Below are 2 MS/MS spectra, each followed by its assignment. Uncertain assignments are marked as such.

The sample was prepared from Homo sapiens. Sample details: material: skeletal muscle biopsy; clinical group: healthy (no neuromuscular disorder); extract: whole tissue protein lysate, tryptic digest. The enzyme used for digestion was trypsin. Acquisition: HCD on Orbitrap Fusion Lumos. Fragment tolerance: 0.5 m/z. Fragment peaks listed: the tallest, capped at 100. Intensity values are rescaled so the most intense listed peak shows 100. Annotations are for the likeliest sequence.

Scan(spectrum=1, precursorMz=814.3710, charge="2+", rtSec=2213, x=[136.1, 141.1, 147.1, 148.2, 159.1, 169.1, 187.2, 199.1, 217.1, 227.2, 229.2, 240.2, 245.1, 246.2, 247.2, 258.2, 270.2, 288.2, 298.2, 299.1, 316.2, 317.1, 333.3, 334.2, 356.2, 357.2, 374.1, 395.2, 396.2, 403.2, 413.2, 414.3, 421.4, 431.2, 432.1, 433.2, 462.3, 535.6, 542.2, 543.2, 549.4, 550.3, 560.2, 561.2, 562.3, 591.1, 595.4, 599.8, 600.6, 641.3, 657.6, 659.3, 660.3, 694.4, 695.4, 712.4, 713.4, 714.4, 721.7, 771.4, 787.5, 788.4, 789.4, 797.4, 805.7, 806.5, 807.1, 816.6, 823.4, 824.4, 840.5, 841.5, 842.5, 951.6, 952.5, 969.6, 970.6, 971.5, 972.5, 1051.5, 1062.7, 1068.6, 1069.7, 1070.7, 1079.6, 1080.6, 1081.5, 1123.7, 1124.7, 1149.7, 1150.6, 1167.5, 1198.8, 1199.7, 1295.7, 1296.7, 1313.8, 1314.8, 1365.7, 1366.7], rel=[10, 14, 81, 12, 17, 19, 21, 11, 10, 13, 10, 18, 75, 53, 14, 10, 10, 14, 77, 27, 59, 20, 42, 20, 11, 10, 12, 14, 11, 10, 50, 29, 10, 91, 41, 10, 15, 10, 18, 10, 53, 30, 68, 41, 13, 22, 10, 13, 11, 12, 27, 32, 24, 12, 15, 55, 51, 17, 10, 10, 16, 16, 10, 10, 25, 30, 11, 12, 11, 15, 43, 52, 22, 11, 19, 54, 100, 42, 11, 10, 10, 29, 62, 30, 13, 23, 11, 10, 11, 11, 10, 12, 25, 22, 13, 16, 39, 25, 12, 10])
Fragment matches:
y1 +K 147.1
y3 +SV 333.3
y4 +E 462.3
y5 +S 549.4
y6 +Y 712.4
y7 +K 840.5
y8 +E 969.6
y9 +V 1068.6
b2 +[Formyl]-GT 187.2
b3 +E 316.2
b4 +D 431.2
b5 +E 560.2
b6 +V 659.3
b9 +EKY 1079.6
y2-17 229.2
y6-18 694.4
y6-17 695.4
y7-17 823.4
y8-17 952.5
b2-18 169.1
b3-18 298.2
b4-18 413.2
b5-18 542.2
b6-18 641.3
a2 159.1
a3 288.2
a4 403.2
y9-17 or a9 1051.5
y11-17 or b11 1295.7
immonium Y 136.1
Candidate: [Formyl]-GTEDEVEKYSESVK
Confidence in the match: 55%
Alternative assignments: GT[Formyl]EDEVEKYSESVK 15%
Positional isomers that this scan does not fully resolve.

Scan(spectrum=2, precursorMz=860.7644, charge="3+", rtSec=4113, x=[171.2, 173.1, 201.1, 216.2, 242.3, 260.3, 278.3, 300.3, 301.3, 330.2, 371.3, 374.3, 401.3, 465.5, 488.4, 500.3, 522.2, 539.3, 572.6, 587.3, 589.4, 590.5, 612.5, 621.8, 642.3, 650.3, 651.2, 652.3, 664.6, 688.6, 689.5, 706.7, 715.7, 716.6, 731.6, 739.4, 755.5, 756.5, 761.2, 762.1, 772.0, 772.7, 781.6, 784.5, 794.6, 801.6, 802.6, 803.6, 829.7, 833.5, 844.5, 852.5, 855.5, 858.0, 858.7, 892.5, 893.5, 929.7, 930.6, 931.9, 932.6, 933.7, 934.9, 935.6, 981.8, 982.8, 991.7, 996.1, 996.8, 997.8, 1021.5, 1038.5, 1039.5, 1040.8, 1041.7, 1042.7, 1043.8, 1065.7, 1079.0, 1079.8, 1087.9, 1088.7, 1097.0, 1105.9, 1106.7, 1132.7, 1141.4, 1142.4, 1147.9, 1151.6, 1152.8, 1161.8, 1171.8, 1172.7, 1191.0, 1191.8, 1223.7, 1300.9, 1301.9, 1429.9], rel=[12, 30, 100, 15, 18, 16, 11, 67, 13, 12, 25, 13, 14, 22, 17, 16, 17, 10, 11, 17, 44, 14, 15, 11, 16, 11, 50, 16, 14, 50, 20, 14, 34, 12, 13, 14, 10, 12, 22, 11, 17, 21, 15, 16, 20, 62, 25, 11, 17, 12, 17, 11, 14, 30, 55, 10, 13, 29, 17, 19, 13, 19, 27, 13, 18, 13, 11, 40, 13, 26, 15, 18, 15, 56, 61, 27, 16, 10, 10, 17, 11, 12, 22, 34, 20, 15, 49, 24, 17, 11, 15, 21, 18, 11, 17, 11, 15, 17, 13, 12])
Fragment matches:
y2 +LK 260.3
y3 +N 374.3
y4 +N 488.4
y5 +T 589.4
y6 +V 688.6
y7 +I 801.6
y7^2 401.3
y8 +K 929.7
y8^2 465.5
y9 +L 1042.7
y10 +E 1171.8
y11 +E 1300.9
y11^2 651.2
y12 +E 1429.9
y12^2 715.7
y13^2 +L 772.0
y14^2 +D 829.7
y15^2 +G 858.0
y16^2 +C[Trioxidation] 933.7
y17^2 +K 997.8
y19^2 +ES 1105.9
y20^2 +A 1141.4
y21^2 +V 1191.0
b2 +AE 201.1
b3 +V 300.3
b4 +A 371.3
b5 +E 500.3
b6 +S 587.3
b10 1038.5
b11 +L 1151.6
b18^2 996.8
y2-18 242.3
y7-17 784.5
b10-17 1021.5
a2 173.1
y5 13C 590.5
y6 13C 689.5
y7 13C 802.6
y8 13C 930.6
y9 13C 1043.8
y10 13C 1172.7
y11 13C 1301.9
Candidate: AEVAESKC[Trioxidation]GDLEEELKIVTNNLK
Confidence in the match: 85%